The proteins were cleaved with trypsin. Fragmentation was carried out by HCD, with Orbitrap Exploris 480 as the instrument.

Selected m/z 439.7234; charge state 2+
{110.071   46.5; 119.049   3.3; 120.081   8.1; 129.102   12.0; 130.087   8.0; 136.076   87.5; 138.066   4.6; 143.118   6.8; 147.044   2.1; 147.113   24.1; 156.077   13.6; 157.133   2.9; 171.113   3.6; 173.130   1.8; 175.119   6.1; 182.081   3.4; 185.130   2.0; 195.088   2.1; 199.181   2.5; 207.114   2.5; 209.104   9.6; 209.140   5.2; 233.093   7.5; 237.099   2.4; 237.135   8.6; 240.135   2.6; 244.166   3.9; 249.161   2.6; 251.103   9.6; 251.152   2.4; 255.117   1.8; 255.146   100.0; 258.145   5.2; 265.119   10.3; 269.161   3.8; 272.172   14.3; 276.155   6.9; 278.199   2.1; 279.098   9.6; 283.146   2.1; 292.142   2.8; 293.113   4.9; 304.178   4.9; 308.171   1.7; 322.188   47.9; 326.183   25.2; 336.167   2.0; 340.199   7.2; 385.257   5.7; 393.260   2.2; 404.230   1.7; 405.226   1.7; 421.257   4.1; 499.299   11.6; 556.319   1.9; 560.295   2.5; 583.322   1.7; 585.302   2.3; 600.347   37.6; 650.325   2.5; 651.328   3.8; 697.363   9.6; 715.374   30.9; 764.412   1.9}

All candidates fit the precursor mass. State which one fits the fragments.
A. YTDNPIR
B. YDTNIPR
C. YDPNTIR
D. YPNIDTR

Option: B; peptide: YDTNIPR. Match counts for b and y ions: 5 for A, 7 for B, 4 for C and 2 for D.

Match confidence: 99%
Identified fragments:
m/z 175.119: y1
m/z 272.172: y2
m/z 385.257: y3
m/z 499.299: y4
m/z 600.347: y5
m/z 715.374: y6
m/z 279.098: b2
m/z 255.146: y2-NH3
m/z 583.322: y5-NH3
m/z 697.363: y6-H2O
m/z 251.103: a2
m/z 136.076: immonium Y